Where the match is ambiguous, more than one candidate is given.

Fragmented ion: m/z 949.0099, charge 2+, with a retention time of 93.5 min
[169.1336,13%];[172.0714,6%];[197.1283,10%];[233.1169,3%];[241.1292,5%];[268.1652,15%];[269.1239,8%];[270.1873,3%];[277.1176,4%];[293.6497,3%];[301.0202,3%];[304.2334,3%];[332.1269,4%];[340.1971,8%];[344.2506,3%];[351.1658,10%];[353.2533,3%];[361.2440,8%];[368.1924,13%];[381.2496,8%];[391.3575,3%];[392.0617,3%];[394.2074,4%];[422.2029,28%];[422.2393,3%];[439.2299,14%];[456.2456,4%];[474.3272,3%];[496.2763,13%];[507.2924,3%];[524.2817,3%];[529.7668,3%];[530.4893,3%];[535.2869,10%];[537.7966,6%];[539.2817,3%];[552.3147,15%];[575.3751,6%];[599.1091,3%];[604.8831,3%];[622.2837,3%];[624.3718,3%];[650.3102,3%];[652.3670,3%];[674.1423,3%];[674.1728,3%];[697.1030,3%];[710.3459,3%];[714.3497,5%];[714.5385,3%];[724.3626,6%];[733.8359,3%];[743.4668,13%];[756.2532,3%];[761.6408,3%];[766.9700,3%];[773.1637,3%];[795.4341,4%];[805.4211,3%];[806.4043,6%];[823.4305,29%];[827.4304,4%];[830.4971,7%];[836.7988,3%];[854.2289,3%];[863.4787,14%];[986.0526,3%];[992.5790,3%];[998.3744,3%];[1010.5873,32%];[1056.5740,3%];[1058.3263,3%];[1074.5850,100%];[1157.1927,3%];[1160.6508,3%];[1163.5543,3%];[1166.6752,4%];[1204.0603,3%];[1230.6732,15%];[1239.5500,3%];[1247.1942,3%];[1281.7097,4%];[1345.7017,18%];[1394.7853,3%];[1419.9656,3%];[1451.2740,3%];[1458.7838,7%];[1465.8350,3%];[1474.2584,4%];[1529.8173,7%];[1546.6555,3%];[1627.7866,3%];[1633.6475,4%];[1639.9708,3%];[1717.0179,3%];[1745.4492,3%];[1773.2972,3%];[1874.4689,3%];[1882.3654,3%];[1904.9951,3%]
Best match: GNPVAIDGVPM(+15.99)SPATILTK
Reliability: 99%
PTMs: oxidation on M11 | Molecular formula: C83H141N21O27S | Monoisotopic mass: 1896.0026 Da | Share of listed intensity explained: 72% | Cleavages seen: 13 of 18 | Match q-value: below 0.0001 | Protein: argininosuccinate synthase (CHLRE_09g416050v5, A8J506) | Position in protein: 265-283 | Species: Chlamydomonas reinhardtii | Observed mass: 1896.005 Da | Order not fixed by the main ion series: G1-N2, P10-M11, P13-A14, L17-K19
Ion assignments:
y3 361.2440
y4 474.3272
y5 575.3751
y7 743.4668
y8 830.4971
y10 1074.5850
y10^2 537.7966
y12 1230.6732
y13 1345.7017
y14 1458.7838
y15 1529.8173
y17^2 863.4787
b2 172.0714
b3 269.1239
b4 368.1924
b5 439.2299
b6 552.3147
b8 724.3626
b9 823.4305
y10-CH4SO 1010.5873
y10-H2O 1056.5740
y12-CH4SO 1166.6752
y13-CH4SO 1281.7097
y14-CH4SO 1394.7853
b4-NH3 351.1658
b5-NH3 422.2029
b6-NH3 535.2869
b7-NH3 650.3102
b9-H2O 805.4211
b9-NH3 806.4043
a3 241.1292
a4 340.1971
a9 795.4341
int. PV-CO 169.1336
int. PV 197.1283
int. PVA 268.1652
int. PM(+15.99)S 332.1269
int. PVAI 381.2496
int. PVAID 496.2763

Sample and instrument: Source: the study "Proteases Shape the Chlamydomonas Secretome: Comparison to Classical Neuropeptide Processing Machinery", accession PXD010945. Source organism: Chlamydomonas reinhardtii. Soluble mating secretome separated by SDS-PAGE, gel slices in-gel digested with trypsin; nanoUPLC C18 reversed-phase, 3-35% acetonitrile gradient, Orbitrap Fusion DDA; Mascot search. Protein cleavage by trypsin. Mass spectrometer: Orbitrap Fusion.